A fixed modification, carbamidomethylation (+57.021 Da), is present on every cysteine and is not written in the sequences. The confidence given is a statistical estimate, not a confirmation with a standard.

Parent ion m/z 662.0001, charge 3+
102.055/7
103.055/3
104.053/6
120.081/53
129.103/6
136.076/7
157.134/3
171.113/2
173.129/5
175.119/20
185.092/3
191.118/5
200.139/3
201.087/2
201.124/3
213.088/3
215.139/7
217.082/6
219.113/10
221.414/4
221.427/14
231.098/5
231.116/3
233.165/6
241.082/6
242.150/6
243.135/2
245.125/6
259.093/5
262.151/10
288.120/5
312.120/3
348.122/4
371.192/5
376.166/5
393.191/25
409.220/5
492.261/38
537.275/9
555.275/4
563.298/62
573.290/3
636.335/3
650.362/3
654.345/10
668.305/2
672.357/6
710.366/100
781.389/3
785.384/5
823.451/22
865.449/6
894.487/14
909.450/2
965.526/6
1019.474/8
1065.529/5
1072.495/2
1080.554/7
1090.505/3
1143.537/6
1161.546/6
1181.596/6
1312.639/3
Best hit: AGIETTVMTDAAIFAVMSR 99%
Formula: C85H142N22O28S2; Precursor mass error: -1.0 ppm; Bond coverage: 15 of 18; Protein: Translation initiation factor eIF2B subunit beta (EIF2B2, P49770); Protein positions: 210-228; Species: Homo sapiens; Stretches of unproven order: A1-I3
Identified fragments: 710.366 [y6] | 563.298 [y5] | 120.081 [imm(F)] | 492.261 [y4] | 393.191 [y3] | 823.451 [y7] | 175.119 [y1] | 894.487 [y8] | 654.345 [b7-H2O] | 262.151 [y2] | 219.113 [internal-FA] | 1019.474 [b10] | 1080.554 [y10] | 102.055 [imm(E)] | 215.139 [internal-IE-CO] | 1181.596 [y11] | 217.082 [internal-TD] | 1161.546 [b12] | 965.526 [y9] | 104.053 [imm(M)] | 672.357 [b7] | 1143.537 [b12-H2O] | 245.125 [y2-NH3] | 242.150 [b3] | 785.384 [b8-H2O] | 173.129 [internal-TV-CO] | 371.192 [b4] | 376.166 [y3-NH3] | 288.120 [internal-TDA] | 231.098 [internal-ET] | 191.118 [internal-FA-CO] | 555.275 [b6-H2O] | 348.122 [internal-MTD] | 1312.639 [y12] | 213.088 [internal-ET-H2O] | 231.116 [internal-VM] | 573.290 [b6] | 201.124 [internal-TV] | 1090.505 [b11] | 171.113 [internal-GI] | 243.135 [internal-IE] | 1072.495 [b11-H2O]

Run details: Species: Homo sapiens. Sample details: material: kidney tissue; method: LC-MS/MS, Q Exactive HF. The enzyme used for digestion was trypsin. Fragmentation = HCD.